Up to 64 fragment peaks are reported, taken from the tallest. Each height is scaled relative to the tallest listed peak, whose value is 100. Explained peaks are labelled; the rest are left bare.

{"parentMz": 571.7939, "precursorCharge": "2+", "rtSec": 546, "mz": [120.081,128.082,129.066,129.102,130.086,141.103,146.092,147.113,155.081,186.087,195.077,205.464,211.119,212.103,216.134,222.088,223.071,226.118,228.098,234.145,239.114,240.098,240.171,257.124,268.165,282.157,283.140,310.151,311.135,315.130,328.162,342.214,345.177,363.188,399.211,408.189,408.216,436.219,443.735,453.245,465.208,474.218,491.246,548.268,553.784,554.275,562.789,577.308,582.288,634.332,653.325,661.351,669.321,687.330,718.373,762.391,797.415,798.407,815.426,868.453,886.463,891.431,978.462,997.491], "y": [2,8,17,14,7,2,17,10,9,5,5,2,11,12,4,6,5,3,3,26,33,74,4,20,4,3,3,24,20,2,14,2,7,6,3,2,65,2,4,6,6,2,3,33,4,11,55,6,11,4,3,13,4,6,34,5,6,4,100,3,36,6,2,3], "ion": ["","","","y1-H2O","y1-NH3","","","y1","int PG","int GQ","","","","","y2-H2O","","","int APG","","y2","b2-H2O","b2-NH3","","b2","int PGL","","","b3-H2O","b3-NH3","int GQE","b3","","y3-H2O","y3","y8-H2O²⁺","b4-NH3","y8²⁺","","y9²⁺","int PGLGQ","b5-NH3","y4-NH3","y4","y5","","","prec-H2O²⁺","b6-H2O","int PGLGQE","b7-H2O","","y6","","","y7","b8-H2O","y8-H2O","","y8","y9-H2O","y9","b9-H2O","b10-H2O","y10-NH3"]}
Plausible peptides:
1) QQAPGLGQESK, probability 99%
Elemental formula: C47H79N15O18 | Calculated monoisotopic mass: 1141.5728 Da | Mass error: +0.4 ppm | Matched intensity: 83% | Cleavages seen: 9 of 10 | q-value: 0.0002 | Residues whose order the peaks leave open: none

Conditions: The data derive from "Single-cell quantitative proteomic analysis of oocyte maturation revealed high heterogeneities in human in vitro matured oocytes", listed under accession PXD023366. Derived from Homo sapiens. Single oocytes lysed in RapiGest, reduced with DTT, alkylated with iodoacetamide, digested with trypsin, desalted on StageTips; label-free LC-MS/MS on a Q Exactive HF. Experimental condition: material: oocyte (single cell); time: germinal vesicle stage; treatment: none (immature). The sample was digested using trypsin. Acquired on Q Exactive HF with HCD.